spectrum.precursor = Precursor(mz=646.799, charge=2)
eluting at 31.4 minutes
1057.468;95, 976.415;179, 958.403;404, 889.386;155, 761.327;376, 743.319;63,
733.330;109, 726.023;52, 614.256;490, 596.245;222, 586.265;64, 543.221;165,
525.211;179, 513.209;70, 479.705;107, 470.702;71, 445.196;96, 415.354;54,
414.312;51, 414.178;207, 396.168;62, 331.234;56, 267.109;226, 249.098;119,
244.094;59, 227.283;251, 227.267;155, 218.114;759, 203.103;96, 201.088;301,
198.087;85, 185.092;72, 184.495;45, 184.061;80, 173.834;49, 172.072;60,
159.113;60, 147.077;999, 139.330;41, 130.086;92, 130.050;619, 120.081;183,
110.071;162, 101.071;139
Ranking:
#1 EHFEAFQSVAQ [0.99]
Modified residues: none | Chemical formula: C58H81N15O19 | Theoretical neutral mass: 1291.5833 Da | Intensity explained: 81% | Bond coverage: 9 of 10 | Neutral mass: 1291.583 Da | Specificity: one end was not made by the enzyme | Order not shown by the fragments: E1-H2
Fragment annotation: immonium Q at 101.071, immonium H at 110.071, immonium F at 120.081, y1-NH3 at 130.050, y1 at 147.077, y2-NH3 at 201.088, y2 at 218.114, b2-H2O at 249.098, b2 at 267.109, b3-H2O at 396.168, b3 at 414.178, b7++ at 445.196, b8-H2O++ at 479.705, b4-H2O at 525.211, b4 at 543.221, a5 at 586.265, b5-H2O at 596.245, b5 at 614.256, a6 at 733.330, b6-H2O at 743.319, b6 at 761.327, b7 at 889.386, b8-H2O at 958.403, b8 at 976.415, b9-H2O at 1057.468

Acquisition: The peptides result from digestion with trypsin. Method used for fragmentation: HCD.